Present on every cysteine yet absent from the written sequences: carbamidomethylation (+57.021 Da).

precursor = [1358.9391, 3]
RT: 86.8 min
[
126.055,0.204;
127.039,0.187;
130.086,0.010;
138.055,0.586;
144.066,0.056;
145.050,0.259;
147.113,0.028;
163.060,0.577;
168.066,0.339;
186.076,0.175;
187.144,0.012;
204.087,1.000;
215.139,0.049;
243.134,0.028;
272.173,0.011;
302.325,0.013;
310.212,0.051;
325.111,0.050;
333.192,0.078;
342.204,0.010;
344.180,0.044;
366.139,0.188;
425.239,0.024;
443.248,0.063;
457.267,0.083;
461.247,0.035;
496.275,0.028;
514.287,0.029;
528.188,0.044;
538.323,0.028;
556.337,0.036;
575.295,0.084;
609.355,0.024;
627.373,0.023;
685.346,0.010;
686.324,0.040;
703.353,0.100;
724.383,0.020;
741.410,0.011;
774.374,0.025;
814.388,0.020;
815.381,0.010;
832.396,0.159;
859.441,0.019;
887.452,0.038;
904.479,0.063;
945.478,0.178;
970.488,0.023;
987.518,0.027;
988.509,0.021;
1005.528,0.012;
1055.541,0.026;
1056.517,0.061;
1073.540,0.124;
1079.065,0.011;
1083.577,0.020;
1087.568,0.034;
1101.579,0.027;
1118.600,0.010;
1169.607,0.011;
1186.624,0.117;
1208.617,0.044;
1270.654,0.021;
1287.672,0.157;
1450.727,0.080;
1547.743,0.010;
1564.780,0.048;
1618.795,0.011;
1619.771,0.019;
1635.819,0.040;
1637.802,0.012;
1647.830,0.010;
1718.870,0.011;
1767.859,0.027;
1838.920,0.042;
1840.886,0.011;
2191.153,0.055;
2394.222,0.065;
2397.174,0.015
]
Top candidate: ITIEVANYTLQLEQNQWK with an N-glycan of about 1882 Da, composition not settled, taking the precursor as the M+2 isotope peak, 90%
Measured neutral mass: 4073.795 Da
Labelled peaks:
m/z 130.086: y1-NH3
m/z 138.055: oxonium HexNAc fragment
m/z 144.066: oxonium HexNAc fragment
m/z 147.113: y1
m/z 168.066: oxonium HexNAc-2H2O
m/z 186.076: oxonium HexNAc-H2O
m/z 187.144: a2
m/z 204.087: oxonium HexNAc
m/z 215.139: b2
m/z 243.134: internal IE
m/z 310.212: b3-H2O
m/z 333.192: y2
m/z 342.204: internal IEV
m/z 344.180: internal TIE
m/z 366.139: oxonium HexHexNAc
m/z 443.248: internal TIEV
m/z 457.267: b4
m/z 461.247: y3
m/z 528.188: oxonium Hex2HexNAc
m/z 538.323: b5-H2O
m/z 556.337: b5
m/z 575.295: y4
m/z 609.355: b6-H2O
m/z 627.373: b6
m/z 686.324: y5-NH3
m/z 703.353: y5
m/z 724.383: b7-NH3
m/z 741.410: b7
m/z 774.374: y12-NH3^2+
m/z 814.388: y6-H2O
m/z 832.396: y6
m/z 859.441: y14-NH3^2+
m/z 887.452: b8-NH3
m/z 904.479: b8
m/z 945.478: y7
m/z 987.518: b9-H2O
m/z 988.509: b9-NH3
m/z 1005.528: b9
m/z 1055.541: y8-H2O
m/z 1056.517: y8-NH3
m/z 1073.540: y8
m/z 1101.579: b10-NH3
m/z 1118.600: b10
m/z 1169.607: y9-NH3
m/z 1186.624: y9
m/z 1270.654: y10-NH3
m/z 1287.672: y10
m/z 1450.727: y11
m/z 1547.743: y12-NH3
m/z 1564.780: y12
m/z 1618.795: y13-NH3
m/z 1635.819: y13
m/z 2191.153: Y0
m/z 2394.222: Y1

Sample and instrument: Origin (species): Mus musculus. Conditions of this sample: material: prostate; treatment: untreated; time: 8 weeks. The sample was digested using trypsin. MS2 spectra: HCD, acquired on Q Exactive.